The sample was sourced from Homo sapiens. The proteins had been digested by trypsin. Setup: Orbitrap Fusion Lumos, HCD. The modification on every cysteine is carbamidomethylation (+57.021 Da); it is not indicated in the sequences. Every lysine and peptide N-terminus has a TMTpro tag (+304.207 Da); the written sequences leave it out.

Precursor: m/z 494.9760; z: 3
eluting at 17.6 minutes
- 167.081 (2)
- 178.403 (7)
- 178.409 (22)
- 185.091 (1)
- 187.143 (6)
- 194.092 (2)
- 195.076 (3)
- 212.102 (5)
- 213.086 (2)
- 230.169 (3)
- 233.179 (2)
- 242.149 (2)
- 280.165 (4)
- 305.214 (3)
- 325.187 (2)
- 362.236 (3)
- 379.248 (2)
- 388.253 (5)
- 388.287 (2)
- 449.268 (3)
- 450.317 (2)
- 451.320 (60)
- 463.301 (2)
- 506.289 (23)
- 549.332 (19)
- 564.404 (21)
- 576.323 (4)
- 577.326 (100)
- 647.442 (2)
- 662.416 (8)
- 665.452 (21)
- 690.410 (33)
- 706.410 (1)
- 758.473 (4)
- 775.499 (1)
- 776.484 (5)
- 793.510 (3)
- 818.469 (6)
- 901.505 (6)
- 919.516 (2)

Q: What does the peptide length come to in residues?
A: 9 residues.

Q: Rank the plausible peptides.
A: GSGAIQTIK
Probability: 0.99
Could also be: none close

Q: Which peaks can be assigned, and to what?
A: int(IQ) 242.149, cleaved tag 305.214, b1 362.236, y4-H2O(2+) 388.253, b2 449.268, y1 451.320, b3 506.289, a4 549.332, y2 564.404, b4 577.326, y3-H2O 647.442, a5 662.416, y3 665.452, b5 690.410, y4-H2O 775.499, y4-NH3 776.484, y4 793.510, b6 818.469, b7-H2O 901.505, b7 919.516

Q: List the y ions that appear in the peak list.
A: y1, y2, y3 and y4.

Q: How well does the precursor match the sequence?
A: With a calculated m/z of 494.9760, the error comes to -0.1 ppm.

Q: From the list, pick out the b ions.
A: b1, b2, b3, b4, b5, b6 and b7.

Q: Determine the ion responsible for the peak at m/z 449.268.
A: The signal at m/z 449.268 corresponds to b2, namely the first 2 residues (GS), charge 1+.